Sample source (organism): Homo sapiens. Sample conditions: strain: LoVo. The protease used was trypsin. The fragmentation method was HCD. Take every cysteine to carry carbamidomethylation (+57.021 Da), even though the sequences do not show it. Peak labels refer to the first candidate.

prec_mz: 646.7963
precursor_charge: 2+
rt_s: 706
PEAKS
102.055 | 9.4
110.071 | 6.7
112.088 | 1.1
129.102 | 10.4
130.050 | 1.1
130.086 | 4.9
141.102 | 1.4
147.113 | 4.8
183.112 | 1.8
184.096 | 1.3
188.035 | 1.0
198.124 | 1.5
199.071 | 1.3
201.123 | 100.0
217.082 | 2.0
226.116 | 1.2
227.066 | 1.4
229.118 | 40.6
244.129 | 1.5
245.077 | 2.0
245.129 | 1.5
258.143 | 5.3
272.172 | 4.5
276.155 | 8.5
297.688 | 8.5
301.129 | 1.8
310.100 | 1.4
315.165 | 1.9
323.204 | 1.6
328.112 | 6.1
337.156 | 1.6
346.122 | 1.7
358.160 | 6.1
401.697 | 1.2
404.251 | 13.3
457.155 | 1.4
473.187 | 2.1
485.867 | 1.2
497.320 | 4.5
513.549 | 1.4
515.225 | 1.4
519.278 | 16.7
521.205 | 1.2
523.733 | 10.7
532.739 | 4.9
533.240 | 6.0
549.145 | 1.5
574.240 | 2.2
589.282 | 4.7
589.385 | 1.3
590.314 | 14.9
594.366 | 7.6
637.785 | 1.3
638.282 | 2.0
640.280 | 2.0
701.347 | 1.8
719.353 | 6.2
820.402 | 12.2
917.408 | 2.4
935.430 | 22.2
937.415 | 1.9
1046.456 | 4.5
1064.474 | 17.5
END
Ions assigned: 147.113 y1 +K, 276.155 y2 +E, 404.251 y3 +K, 519.278 y4 +N[Deamidated], 590.314 y5 +A, 719.353 y6 +E, 820.402 y7 +T, 935.430 y8 +D, 1064.474 y9 +E, 532.739 y9++, 589.282 y10++ +L, 229.118 b2 +DL, 358.160 b3 +E, 473.187 b4 +D, 574.240 b5 +T, 129.102 y1-H2O, 130.086 y1-NH3, 258.143 y2-H2O, 701.347 y6-H2O, 401.697 y7-H2O++, 1046.456 y9-H2O, 523.733 y9-H2O++, 201.123 a2, 637.785 parent-H2O++, 638.282 parent-NH3++, 199.071 DT-H2O internal, 217.082 DT internal, 227.066 ED-H2O internal, 244.129 N[Deamidated]K internal, 245.077 ED internal, 315.165 AN[Deamidated]K internal, 328.112 EDT-H2O internal, 346.122 EDT internal, 102.055 immonium E, 533.240 y9++ M+1
Candidates:
1. DLEDTEAN[Deamidated]KEK, probability 0.99
Mods: deamidation on N8
Chemical formula: C52H85N13O25
Mass error: +0.1 ppm
Bond coverage: 10 of 10
Protein: Structural maintenance of chromosomes protein 3 (SMC3, Q9UQE7)
Observed mass: 1291.578 Da